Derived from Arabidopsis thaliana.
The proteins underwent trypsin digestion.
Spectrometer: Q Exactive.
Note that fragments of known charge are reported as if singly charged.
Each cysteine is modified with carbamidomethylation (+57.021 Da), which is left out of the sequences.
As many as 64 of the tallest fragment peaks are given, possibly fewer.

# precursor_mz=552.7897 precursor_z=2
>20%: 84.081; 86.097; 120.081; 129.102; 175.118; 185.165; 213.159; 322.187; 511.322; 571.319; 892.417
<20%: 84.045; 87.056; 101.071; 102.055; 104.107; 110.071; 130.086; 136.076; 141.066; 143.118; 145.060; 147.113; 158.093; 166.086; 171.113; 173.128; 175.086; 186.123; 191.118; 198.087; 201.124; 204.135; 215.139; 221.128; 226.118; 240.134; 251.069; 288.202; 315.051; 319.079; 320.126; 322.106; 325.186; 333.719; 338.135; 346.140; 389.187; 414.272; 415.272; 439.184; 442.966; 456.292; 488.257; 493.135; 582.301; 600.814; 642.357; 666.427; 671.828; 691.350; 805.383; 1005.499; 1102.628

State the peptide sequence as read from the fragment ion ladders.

A precursor at m/z 552.7897 with charge 2+ means a neutral mass of 1103.565 Da.

y series from the C-terminal end, starting value H2O + H+ (19.018):
y1 175.118: +156.100 = R
y? 571.319: +396.201 = an unread stretch
y? 642.357: +71.038 = A
y? 805.383: +163.026 = M(+31.99)
y? 892.417: +87.034 = S
y? 1005.499: +113.082 = L/I
MH+ exceeds the last y ion by 99.07, corresponding to V

What the steps support is VLSM[Dioxidation]A<gap 396.201>R; they leave the rest open. L = Leu or Ile.

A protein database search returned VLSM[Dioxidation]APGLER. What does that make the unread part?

396.201 Da is PGLE, whose residues add up to 396.201.
Calculated mass 1103.564 Da; observed 1103.565 Da.

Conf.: high, 90%
Identified fragments: 175.118: y(1) +R, 571.319: y(5), 642.357: y(6) +A, 805.383: y(7) +M[Dioxidation], 892.417: y(8) +S, 1005.499: y(9) +L, 213.159: b(2) +VL, 158.093: y(1)-17, 185.165: a(2), 143.118: internal-GL-28, 171.113: internal-GL, 173.128: internal-LS-28, 201.124: internal-LS, 226.118: internal-APG, 251.069: internal-SM[Dioxidation], 322.106: internal-SM[Dioxidation]A, 84.045: Imm-E-18, 86.097: Imm-L/I, 102.055: Imm-E